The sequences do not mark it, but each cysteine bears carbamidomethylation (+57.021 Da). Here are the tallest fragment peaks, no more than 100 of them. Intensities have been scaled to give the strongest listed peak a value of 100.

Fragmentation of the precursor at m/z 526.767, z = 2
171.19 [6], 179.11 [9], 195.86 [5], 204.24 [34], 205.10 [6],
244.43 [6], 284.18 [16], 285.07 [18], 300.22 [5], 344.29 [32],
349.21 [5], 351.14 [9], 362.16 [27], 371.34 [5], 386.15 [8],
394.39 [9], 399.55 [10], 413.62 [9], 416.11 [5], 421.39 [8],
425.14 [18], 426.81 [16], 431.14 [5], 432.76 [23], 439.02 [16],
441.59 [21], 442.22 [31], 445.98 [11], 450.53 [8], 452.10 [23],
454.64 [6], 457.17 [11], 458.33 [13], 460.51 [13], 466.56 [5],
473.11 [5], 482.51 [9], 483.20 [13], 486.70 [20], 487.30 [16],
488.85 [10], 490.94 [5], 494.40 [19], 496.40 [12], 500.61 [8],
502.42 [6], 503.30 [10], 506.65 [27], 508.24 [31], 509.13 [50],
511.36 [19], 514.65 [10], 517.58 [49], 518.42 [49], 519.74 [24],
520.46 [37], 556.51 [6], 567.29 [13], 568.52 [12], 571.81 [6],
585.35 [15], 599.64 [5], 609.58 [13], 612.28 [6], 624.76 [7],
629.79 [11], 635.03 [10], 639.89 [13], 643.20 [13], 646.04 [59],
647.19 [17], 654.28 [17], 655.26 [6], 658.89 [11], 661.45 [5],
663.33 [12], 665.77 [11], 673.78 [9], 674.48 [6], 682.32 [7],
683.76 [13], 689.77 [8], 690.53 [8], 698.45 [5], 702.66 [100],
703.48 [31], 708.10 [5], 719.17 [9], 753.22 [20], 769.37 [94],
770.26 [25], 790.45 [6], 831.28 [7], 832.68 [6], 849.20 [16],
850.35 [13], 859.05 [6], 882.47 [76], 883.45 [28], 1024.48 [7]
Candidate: GLLDSDTFGK
Probability correct: 99%
Close rivals: -
Modified residues: none | Intensity explained: 23% | Cleavages seen: 6 of 9 | Protein match: C2 domain-containing protein (KP509_01G070400, A0A8T2VI06) | Residues: 205-214 | Species: Ceratopteris richardii | Measured neutral mass: 1051.519 Da | Order not shown by the fragments: G1-L2, D6-T7, G9-K10
Assignments: b2 (171.19); y2 (204.24); b3 (284.18); y3 (351.14); a4 (371.34); prec-18^2 (517.58); y5 (567.29); y6 (654.28); y6 M+1 (655.26); a7 (674.48); y7 (769.37); y7 M+1 (770.26); y8 (882.47); y8 M+1 (883.45)

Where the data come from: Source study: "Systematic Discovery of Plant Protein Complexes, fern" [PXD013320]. The sample material stems from Ceratopteris richardii. Experimental condition: run type: fraction series; material: frond extract; extract: native extract, size exclusion chromatography. Digest: trypsin. The data come from Orbitrap Fusion. Fragment masses are of low resolution, good to about 0.5 m/z.